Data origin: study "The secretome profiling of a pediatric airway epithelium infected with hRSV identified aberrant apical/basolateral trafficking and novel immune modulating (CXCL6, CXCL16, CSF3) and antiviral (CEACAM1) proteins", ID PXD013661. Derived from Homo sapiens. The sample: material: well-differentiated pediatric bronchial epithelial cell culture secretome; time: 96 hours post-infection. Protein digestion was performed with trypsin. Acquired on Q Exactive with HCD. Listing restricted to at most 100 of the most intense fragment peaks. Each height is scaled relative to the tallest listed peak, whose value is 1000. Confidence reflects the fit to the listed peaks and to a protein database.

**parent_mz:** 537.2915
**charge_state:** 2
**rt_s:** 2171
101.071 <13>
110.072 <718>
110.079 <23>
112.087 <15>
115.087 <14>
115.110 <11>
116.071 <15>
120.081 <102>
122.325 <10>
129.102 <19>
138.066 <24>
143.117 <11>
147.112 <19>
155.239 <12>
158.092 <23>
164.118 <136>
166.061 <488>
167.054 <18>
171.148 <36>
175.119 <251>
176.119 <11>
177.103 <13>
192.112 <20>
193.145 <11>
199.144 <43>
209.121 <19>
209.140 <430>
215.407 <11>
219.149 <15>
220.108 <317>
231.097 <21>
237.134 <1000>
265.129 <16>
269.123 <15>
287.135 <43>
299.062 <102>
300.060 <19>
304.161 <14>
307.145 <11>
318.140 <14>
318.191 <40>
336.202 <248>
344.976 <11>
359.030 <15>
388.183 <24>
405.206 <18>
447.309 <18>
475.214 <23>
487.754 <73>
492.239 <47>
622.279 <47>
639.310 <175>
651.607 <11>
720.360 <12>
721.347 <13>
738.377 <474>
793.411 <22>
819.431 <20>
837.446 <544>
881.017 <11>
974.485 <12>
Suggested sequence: VHVVFSTER (prob. 99%)
Modified residues: none | Molecular formula: C48H76N14O14 | Mass error: +1.8 ppm | Observed mass: 1072.568 Da
Fragment ions:
175.119 → y1
304.161 → y2
405.206 → y3
492.239 → y4
639.310 → y5
738.377 → y6
837.446 → y7
487.754 → y8^2+
237.134 → b2
336.202 → b3
158.092 → y1-NH3
287.135 → y2-NH3
388.183 → y3-NH3
475.214 → y4-NH3
622.279 → y5-NH3
720.360 → y6-H2O
721.347 → y6-NH3
819.431 → y7-H2O
318.191 → b3-H2O
209.140 → a2
171.148 → int(VV-CO)
199.144 → int(VV)
231.097 → int(TE)
110.072 → Imm-H
112.087 → Imm-R-NH3
120.081 → Imm-F